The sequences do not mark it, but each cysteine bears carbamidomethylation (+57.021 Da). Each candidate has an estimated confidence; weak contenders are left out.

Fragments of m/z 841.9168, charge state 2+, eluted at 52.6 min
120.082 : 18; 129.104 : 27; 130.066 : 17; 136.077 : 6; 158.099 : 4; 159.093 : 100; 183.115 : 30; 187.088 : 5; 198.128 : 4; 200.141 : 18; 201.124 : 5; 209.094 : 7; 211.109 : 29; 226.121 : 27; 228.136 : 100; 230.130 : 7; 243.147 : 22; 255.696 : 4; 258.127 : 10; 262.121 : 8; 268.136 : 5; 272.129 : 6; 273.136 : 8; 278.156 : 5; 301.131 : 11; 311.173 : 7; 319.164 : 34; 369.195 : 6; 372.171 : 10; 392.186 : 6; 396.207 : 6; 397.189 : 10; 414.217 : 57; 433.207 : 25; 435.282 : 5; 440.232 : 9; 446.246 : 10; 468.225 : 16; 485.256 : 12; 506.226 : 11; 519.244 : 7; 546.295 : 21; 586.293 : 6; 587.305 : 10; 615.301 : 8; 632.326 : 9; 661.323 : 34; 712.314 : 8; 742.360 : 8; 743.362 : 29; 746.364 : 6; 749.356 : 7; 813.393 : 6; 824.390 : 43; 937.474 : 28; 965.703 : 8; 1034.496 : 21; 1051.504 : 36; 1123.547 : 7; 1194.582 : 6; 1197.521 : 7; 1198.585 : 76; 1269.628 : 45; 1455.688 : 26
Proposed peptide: LNWAFNLYDLNKDG
Confidence: 70%
Next best: LNWAFNLYDINKDG (30%)
These differ only by I and L, which have the same mass.
Fragment assignments (best match):
- 319.164: y3
- 433.207: y4
- 546.295: y5
- 661.323: y6
- 824.390: y7
- 937.474: y8
- 1051.504: y9
- 1198.585: y10
- 1269.628: y11
- 1455.688: y12
- 228.136: b2
- 414.217: b3
- 485.256: b4
- 632.326: b5
- 746.364: b6
- 1034.496: y9-NH3
- 211.109: b2-NH3
- 396.207: b3-H2O
- 397.189: b3-NH3
- 468.225: b4-NH3
- 615.301: b5-NH3
- 200.141: a2
- 230.130: internal WA-CO
- 243.147: internal NK
- 258.127: internal WA
- 262.121: internal FN
- 273.136: internal NW-CO
- 301.131: internal NW
- 372.171: internal NWA
- 392.186: internal LYD
- 446.246: internal AFNL
- 506.226: internal NLYD
- 120.082: imm F
- 136.077: imm Y
- 159.093: imm W

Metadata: Taxonomy: Homo sapiens. The data were collected using HCD fragmentation.